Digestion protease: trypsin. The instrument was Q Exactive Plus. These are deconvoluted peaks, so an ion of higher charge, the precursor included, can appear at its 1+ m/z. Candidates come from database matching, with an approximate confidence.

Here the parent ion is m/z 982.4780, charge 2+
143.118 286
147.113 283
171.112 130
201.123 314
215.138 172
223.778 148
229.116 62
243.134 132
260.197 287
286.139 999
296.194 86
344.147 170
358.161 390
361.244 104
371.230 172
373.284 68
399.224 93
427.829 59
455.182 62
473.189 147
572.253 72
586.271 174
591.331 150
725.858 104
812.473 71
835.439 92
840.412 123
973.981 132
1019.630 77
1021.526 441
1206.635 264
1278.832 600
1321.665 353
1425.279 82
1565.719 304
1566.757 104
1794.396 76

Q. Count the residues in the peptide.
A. It contains 18 residues.

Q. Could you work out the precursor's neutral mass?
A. In daltons, 1962.941, from (m/z − 1.00728) × 2.

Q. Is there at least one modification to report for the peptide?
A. No, nothing to report.

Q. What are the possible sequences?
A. AVDIDEDGKADMLTETLK
Confidence: 0.99
Lower-ranked matches: n/a

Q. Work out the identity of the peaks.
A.
143.12 → a2
147.11 → y1
171.11 → b2
201.12 → internal DI-28
215.14 → internal LT
229.12 → internal DI
260.20 → y2
286.14 → b3
344.15 → internal DID
358.16 → internal IDE
361.24 → y3
371.23 → a4
399.22 → b4
473.19 → internal DIDE
591.33 → y5
725.86 → y13^2
1021.53 → y9
1206.64 → y11
1321.67 → y12

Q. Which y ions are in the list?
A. y1, y2, y3, y5, y9, y11, y12 and y13.

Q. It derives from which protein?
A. 5'-deoxynucleotidase (NVIE_014010, A0A060HQ12), residues 164 to 181.